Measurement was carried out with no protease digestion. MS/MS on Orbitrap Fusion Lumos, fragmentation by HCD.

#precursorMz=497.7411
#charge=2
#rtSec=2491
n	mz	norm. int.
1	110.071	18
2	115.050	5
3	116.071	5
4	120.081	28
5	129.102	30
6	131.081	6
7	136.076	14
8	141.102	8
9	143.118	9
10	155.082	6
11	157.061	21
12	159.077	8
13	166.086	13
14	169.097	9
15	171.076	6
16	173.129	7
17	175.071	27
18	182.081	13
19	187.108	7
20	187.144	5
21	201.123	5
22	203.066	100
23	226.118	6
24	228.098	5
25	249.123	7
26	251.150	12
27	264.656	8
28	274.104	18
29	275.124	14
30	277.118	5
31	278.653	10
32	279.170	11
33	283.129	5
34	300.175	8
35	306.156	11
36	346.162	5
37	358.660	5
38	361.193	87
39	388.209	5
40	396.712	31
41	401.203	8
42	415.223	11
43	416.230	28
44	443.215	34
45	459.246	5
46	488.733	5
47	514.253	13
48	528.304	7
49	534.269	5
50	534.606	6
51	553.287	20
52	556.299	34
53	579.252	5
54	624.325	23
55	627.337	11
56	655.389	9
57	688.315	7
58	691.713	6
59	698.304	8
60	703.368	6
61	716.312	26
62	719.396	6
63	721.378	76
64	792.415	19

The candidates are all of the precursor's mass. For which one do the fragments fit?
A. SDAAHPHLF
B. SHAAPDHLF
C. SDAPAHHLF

C fits best.

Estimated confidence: 99%
Explained peaks: 110.071 (H immonium) | 120.081 (F immonium) | 141.102 (int AP-CO) | 166.086 (y1) | 169.097 (int AP) | 175.071 (a2) | 203.066 (b2) | 251.150 (int HL) | 274.104 (b3) | 275.124 (int HH) | 279.170 (y2) | 306.156 (int PAH) | 346.162 (int AHH) | 358.660 (b7++) | 361.193 (y6++) | 388.209 (int HHL) | 396.712 (y7++) | 416.230 (y3) | 443.215 (int PAHH) | 459.246 (int AHHL) | 488.733 (prec-H2O++) | 553.287 (y4) | 556.299 (int PAHHL) | 579.252 (b6) | 624.325 (y5) | 688.315 (a7) | 698.304 (b7-H2O) | 716.312 (b7) | 721.378 (y6) | 792.415 (y7)